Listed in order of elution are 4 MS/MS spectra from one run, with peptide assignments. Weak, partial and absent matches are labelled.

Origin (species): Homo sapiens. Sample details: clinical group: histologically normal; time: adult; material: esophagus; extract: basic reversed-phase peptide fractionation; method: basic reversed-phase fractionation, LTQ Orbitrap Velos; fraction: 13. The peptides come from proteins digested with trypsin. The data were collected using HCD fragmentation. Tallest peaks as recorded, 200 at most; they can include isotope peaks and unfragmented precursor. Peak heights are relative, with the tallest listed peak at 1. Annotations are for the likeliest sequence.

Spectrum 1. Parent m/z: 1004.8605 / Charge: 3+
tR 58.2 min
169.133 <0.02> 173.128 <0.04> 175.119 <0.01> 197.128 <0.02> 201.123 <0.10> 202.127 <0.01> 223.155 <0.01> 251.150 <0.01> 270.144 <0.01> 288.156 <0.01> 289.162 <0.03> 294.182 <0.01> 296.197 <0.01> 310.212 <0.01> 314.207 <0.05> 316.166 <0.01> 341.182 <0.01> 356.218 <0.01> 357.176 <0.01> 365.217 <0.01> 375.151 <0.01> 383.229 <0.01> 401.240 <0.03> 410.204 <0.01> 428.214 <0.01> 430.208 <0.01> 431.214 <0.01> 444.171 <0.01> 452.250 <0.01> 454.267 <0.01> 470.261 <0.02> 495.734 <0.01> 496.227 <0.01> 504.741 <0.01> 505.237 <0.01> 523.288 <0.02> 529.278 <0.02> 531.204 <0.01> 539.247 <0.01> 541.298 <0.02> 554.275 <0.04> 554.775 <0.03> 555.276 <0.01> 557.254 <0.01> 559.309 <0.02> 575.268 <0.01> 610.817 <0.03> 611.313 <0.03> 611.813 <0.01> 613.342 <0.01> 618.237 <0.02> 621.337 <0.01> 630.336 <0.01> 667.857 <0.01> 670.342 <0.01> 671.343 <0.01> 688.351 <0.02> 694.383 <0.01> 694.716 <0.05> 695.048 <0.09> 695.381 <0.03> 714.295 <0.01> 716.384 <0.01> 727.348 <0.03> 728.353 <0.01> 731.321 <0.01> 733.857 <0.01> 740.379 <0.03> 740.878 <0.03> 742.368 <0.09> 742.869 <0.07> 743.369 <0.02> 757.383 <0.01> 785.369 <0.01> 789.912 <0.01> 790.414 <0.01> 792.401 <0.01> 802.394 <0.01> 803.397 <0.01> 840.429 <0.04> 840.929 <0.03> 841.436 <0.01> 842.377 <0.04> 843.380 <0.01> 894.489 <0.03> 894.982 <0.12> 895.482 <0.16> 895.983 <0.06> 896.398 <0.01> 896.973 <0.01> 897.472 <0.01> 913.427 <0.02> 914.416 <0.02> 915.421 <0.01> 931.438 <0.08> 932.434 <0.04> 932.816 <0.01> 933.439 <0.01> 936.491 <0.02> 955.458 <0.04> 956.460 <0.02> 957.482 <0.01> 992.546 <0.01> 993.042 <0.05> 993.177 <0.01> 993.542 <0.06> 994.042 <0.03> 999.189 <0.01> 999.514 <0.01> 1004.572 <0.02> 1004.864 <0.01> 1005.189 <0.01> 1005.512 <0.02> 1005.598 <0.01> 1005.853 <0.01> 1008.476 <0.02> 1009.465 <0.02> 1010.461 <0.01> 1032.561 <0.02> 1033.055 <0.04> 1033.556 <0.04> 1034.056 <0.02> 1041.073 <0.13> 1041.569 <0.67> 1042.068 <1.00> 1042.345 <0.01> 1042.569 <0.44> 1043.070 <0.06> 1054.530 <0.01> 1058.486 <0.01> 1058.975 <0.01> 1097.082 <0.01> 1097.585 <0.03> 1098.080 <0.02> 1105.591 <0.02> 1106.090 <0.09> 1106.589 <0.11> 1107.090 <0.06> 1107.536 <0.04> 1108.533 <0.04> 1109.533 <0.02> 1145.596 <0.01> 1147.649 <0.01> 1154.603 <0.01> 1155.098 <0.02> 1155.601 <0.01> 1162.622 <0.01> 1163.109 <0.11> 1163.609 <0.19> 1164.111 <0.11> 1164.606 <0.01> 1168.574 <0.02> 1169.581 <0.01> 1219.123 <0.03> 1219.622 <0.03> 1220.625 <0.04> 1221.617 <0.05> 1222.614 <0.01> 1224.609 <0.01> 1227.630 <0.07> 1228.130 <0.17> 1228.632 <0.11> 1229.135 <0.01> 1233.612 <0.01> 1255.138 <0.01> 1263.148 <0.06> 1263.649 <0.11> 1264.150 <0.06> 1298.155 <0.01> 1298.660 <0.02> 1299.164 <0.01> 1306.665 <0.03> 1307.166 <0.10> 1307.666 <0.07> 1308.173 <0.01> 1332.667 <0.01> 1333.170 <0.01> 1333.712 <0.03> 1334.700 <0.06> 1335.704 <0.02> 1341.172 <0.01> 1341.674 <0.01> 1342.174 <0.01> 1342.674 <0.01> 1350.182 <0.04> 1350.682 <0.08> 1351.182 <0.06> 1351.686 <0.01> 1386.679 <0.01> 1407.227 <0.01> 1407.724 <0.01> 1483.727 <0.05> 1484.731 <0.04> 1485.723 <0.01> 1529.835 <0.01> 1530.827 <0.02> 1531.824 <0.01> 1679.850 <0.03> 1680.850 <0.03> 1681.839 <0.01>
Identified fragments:
y1+ +R 175.12
y2+ +N 289.16
y8+ 936.49
y12++ 740.38
y13++ +V 789.91
y15++ +PL 894.98
y17++ +PV 993.04
y18++ +P 1041.57
y19++ +E 1106.09
y20++ +N 1163.11
y21++ +E 1227.63
y22++ +A 1263.15
y23++ +S 1306.67
y24++ +S 1350.18
b2+ +SL 201.12
b3+ +L 314.21
b4+ +S 401.24
b6+ +SA 559.31
b7+ +E 688.35
b8+ +N 802.39
b9+ +E 931.44
b12+ +PPV 1224.61
y18-H2O++ 1032.56
y18-NH3++ 1033.06
y19-H2O++ 1097.08
y20-NH3++ 1154.60
y21-NH3++ 1219.12
y23-NH3++ 1298.16
y24-H2O++ 1341.17
y24-NH3++ 1341.67
b3-H2O+ 296.20
b4-H2O+ 383.23
b5-H2O+ 470.26
b6-H2O+ 541.30
b7-H2O+ 670.34
b8-NH3+ 785.37
b9-H2O+ 913.43
b9-NH3+ 914.42
b11-H2O+ 1107.54
a2+ 173.13
precursor-NH3+++ 999.19
internal-LSS-H2O 270.14
internal-LSS 288.16
internal-PPV 294.18
internal-VPL 310.21
internal-SSAE 375.15
internal-AENE 444.17
b2+ 13C 202.13
b7-H2O+ 13C 671.34
y12++ 13C 740.88
y13++ 13C 790.41
b8+ 13C 803.40
y15++ 13C 895.48
y15++ 13C2 895.98
b9-NH3+ 13C 915.42
b9+ 13C 932.43
b9+ 13C2 933.44
y17++ 13C 993.54
y17++ 13C2 994.04
y18-NH3++ 13C 1033.56
y18-NH3++ 13C2 1034.06
y18++ 13C 1042.07
y18++ 13C2 1042.57
y18++ 13C3 1043.07
y19-H2O++ 13C 1097.59
y19-H2O++ 13C2 1098.08
y19++ 13C 1106.59
y19++ 13C2 1107.09
b11-H2O+ 13C 1108.53
b11-H2O+ 13C2 1109.53
y20-NH3++ 13C 1155.10
y20-NH3++ 13C2 1155.60
y20++ 13C 1163.61
y20++ 13C2 1164.11
y20++ 13C3 1164.61
y21-NH3++ 13C 1219.62
y21++ 13C 1228.13
y21++ 13C2 1228.63
y21++ 13C3 1229.14
y22++ 13C 1263.65
y22++ 13C2 1264.15
y23-NH3++ 13C 1298.66
y23-NH3++ 13C2 1299.16
y23++ 13C 1307.17
y23++ 13C2 1307.67
y23++ 13C3 1308.17
y24-NH3++ 13C 1342.17
y24-NH3++ 13C2 1342.67
y24++ 13C 1350.68
y24++ 13C2 1351.18
y24++ 13C3 1351.69
Match: SLLSSAENEPPVPLVSNWRPPQPIN(deam)NR (confidence 50%); SLLSSAENEPPVPLVSNWRPPQ(deam)PINNR (confidence 40%); SLLSSAENEPPVPLVSNWRPPQPINN(deam)R (confidence 10%)

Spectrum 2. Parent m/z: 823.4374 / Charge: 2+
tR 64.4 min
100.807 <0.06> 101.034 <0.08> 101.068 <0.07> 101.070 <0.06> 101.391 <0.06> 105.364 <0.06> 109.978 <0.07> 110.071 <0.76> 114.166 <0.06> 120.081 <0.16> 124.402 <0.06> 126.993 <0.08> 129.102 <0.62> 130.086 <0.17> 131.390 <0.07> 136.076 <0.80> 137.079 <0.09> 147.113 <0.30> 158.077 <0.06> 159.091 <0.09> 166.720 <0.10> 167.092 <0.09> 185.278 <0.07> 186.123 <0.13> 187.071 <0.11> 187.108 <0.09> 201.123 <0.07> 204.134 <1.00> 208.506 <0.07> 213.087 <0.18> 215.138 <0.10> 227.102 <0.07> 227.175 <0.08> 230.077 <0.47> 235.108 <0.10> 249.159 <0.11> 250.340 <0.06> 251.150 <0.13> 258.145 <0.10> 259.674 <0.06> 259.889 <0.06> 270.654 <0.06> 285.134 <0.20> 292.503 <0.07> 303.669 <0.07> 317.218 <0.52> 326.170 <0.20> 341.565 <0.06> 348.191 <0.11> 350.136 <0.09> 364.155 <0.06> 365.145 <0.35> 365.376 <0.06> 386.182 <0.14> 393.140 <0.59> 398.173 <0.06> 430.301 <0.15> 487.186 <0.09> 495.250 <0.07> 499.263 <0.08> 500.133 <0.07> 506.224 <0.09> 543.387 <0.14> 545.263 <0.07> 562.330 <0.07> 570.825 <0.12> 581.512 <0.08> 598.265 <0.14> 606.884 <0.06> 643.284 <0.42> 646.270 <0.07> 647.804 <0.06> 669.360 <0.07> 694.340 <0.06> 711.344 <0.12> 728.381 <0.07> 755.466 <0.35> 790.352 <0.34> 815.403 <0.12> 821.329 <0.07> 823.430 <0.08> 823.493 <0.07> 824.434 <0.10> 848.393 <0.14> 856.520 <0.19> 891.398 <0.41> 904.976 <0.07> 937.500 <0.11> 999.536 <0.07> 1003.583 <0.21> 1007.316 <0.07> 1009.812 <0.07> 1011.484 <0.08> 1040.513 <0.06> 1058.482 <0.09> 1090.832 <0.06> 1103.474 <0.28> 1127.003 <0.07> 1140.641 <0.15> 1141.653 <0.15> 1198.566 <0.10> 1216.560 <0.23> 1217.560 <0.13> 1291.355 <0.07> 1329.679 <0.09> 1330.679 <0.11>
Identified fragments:
y1+ +K 147.11
y2+ +G 204.13
y3+ +L 317.22
y4+ +L 430.30
y5+ +L 543.39
y7+ +PD 755.47
y8+ +T 856.52
y9+ +F 1003.58
y10+ +H 1140.64
y10++ 570.83
b1+ +(carb)-G 101.03
b2+ +E 230.08
b3+ +Y 393.14
b4+ +I 506.22
b5+ +H 643.28
b6+ +F 790.35
b7+ +T 891.40
b9+ +PD 1103.47
b10+ +L 1216.56
y1-H2O+ 129.10
y1-NH3+ 130.09
y2-H2O+ 186.12
y2-NH3+ 187.11
a3+ 365.15
precursor++ 823.43
internal-PD 213.09
internal-LL 227.18
internal-IH 251.15
internal-HF 285.13
internal-PDL 326.17
internal-HFT 386.18
internal-IHFT 499.26
imm. H 110.07
imm. F 120.08
imm. Y 136.08
imm. Y 13C 137.08
y10+ 13C 1141.65
b10+ 13C 1217.56
Match: (carb)-GEYIHFTPDLLLGK (confidence 99%)
Theoretical neutral mass: 1644.8512 Da

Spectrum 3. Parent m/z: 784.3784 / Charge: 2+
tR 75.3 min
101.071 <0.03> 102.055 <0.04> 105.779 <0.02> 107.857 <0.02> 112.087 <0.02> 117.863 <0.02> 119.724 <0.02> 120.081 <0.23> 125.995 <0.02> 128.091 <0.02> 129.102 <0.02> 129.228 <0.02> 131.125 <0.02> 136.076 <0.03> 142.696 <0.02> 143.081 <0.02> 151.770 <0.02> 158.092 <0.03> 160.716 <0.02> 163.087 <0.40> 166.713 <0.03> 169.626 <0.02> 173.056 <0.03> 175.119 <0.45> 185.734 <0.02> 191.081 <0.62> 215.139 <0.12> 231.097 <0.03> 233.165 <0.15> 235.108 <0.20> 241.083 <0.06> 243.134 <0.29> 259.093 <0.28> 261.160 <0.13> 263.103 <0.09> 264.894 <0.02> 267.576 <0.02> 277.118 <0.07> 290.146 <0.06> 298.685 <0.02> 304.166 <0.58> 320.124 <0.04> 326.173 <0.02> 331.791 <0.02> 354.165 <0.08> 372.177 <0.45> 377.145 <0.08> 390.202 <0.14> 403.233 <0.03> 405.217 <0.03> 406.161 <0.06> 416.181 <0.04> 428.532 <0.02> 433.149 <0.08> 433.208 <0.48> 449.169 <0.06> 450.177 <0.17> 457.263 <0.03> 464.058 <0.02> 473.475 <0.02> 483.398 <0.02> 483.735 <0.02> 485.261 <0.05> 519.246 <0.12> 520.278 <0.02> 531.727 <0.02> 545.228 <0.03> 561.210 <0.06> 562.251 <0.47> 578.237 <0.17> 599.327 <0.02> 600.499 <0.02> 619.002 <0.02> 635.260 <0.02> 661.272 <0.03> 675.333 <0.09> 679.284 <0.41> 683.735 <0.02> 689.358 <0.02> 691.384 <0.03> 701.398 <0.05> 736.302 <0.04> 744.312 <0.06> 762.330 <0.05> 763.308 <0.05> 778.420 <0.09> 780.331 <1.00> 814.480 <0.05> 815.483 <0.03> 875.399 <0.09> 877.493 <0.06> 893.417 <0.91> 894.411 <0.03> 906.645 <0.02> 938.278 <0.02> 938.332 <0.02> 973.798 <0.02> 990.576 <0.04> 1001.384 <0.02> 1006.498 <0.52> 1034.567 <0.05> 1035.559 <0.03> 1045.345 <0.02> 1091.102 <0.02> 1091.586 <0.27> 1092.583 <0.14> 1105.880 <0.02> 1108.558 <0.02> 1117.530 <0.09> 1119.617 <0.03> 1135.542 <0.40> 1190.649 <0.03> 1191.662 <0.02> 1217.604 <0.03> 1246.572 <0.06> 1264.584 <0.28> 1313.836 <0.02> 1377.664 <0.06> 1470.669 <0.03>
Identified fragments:
y1+ +R 175.12
y2+ +D 290.15
y3+ +C(cam) 450.18
y4+ +Q 578.24
y5+ +T 679.28
y6+ +T 780.33
y7+ +L 893.42
y8+ +L 1006.50
y9+ +E 1135.54
y10+ +E 1264.58
y11+ +L 1377.66
b1+ +(carb)-F 191.08
b2+ +L 304.17
b3+ +E 433.21
b4+ +E 562.25
b5+ +L 675.33
y1-NH3+ 158.09
y3-NH3+ 433.15
y4-NH3+ 561.21
y5-H2O+ 661.27
y6-NH3+ 763.31
y7-H2O+ 875.40
y9-H2O+ 1117.53
y10-H2O+ 1246.57
a1+ 163.09
a3+ 405.22
internal-LT 215.14
internal-EE-CO 231.10
internal-EE-H2O 241.08
internal-LE 243.13
internal-EE 259.09
internal-LEE-H2O 354.17
internal-LEE 372.18
internal-ELLT 457.26
internal-LEEL 485.26
imm. Q 101.07
imm. E 102.06
imm. R-NH3 112.09
imm. F 120.08
Match: (carb)-FLEELLTTQC(cam)DR (confidence 99%)
Theoretical neutral mass: 1566.7348 Da

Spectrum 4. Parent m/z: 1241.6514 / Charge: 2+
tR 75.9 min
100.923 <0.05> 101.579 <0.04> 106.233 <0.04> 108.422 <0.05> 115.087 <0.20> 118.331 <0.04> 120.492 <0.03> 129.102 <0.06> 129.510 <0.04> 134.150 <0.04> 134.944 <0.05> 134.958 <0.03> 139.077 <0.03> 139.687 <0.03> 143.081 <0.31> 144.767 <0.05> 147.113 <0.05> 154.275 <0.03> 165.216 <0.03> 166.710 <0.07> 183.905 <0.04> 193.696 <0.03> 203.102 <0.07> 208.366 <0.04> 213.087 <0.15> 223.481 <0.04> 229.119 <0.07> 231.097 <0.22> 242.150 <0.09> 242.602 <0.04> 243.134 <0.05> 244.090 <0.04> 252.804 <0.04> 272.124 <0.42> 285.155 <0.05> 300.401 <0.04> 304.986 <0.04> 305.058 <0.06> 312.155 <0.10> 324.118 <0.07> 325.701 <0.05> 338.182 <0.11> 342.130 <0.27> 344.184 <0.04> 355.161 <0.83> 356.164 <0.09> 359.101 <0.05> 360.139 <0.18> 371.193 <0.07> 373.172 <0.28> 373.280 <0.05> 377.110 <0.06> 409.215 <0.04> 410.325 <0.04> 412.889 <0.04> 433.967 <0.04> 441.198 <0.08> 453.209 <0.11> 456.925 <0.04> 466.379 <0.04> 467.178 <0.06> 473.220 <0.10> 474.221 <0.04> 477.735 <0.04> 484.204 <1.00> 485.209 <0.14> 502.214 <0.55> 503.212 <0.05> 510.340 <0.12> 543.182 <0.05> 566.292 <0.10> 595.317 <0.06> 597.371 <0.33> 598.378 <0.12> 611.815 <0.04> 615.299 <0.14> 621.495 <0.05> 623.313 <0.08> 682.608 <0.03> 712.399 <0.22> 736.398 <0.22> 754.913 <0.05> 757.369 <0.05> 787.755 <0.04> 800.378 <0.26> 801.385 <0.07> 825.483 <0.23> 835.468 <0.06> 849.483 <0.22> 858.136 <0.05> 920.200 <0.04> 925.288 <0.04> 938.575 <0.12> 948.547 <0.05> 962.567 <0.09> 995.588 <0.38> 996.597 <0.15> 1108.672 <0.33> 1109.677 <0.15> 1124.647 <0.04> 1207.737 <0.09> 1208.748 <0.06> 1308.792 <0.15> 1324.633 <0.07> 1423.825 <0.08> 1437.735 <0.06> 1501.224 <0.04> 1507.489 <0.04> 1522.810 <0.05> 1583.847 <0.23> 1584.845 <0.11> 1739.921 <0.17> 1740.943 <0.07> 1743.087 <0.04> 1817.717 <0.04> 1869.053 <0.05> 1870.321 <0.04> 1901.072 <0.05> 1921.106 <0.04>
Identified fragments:
y1+ +K 147.11
y3+ +LI 373.28
y4+ +H 510.34
y5+ +S 597.37
y6+ +D 712.40
y7+ +L 825.48
y8+ +L 938.58
y9+ +G 995.59
y10+ +L 1108.67
y11+ +V 1207.74
y12+ +T 1308.79
y13+ +D 1423.83
y14+ +C(cam) 1583.85
y16+ +GV 1739.92
b1+ +(carb)-V 143.08
b2+ +E 272.12
b3+ +T 373.17
b4+ +E 502.21
b5+ +L 615.30
b7+ +QG 800.38
y1-H2O+ 129.10
b3-H2O+ 355.16
b4-H2O+ 484.20
a1+ 115.09
a4+ 474.22
internal-ET-CO 203.10
internal-ET-H2O 213.09
internal-LD 229.12
internal-ET 231.10
internal-LQ 242.15
internal-EL 243.13
internal-QGV 285.16
internal-SHL 338.18
internal-ETE-H2O 342.13
internal-TEL 344.18
internal-C(cam)DT-H2O 359.10
internal-ETE 360.14
internal-ELQ 371.19
internal-C(cam)DT 377.11
internal-LDSH 453.21
internal-ETEL 473.22
b3-H2O+ 13C 356.16
b4-H2O+ 13C 485.21
y5+ 13C 598.38
b7+ 13C 801.39
y9+ 13C 996.60
y10+ 13C 1109.68
y11+ 13C 1208.75
y14+ 13C 1584.85
Match: (carb)-VETELQGVC(cam)DTVLGLLDSHLIK (confidence 99%)
Theoretical neutral mass: 2481.2785 Da